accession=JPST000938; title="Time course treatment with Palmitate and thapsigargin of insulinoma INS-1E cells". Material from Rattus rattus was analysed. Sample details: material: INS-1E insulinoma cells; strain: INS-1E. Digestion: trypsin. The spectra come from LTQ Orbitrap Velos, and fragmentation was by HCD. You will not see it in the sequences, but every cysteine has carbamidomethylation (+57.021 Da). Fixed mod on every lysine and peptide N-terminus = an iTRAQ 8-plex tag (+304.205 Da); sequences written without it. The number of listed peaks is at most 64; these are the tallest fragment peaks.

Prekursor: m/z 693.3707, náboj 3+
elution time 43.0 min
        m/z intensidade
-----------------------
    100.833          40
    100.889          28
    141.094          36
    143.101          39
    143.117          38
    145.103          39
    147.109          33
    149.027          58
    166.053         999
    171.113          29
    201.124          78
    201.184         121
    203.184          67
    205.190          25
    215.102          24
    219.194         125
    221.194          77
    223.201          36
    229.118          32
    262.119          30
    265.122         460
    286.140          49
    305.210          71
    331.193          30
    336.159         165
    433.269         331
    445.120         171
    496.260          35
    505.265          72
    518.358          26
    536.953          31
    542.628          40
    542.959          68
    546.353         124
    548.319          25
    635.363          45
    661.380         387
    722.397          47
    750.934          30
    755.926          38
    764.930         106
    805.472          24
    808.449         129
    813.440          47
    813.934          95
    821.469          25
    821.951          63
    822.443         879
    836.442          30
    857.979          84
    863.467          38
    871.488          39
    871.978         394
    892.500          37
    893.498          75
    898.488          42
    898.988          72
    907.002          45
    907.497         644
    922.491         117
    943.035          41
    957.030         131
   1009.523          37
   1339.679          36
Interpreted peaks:
166.053 → y1
265.122 → y2
336.159 → y3
433.269 → b1
546.353 → b2
661.380 → b3
808.449 → b4
922.491 → b5
1009.523 → b6
764.930 → b8 2+
822.443 → b9 2+
871.978 → b10 2+
907.497 → b11 2+
957.030 → b12 2+
201.124 → y2-CH4SO
755.926 → b8-H2O 2+
813.440 → b9-H2O 2+
813.934 → b9-NH3 2+
863.467 → b10-NH3 2+
898.488 → b11-H2O 2+
898.988 → b11-NH3 2+
518.358 → a2
143.117 → internal VA-CO
171.113 → internal VA
215.102 → internal DV
229.118 → internal LD
262.119 → internal FN
286.140 → internal DVA
635.363 → internal SKD
722.397 → internal SSKD
305.210 → tag ion
Rank 1: QLDFNSSKDVAVM(+15.99)
Confidence: 99%
Not ruled out: none found
Chemical formula: C76[13C]14H148N22[15N]2O29S
Monoisotopic mass: 2077.0975 Da
Bonds covered: 11 of 12
Measured neutral mass: 2077.090 Da
Cleavage: one end was not made by the enzyme
Order not fixed by the main ion series: S7-K8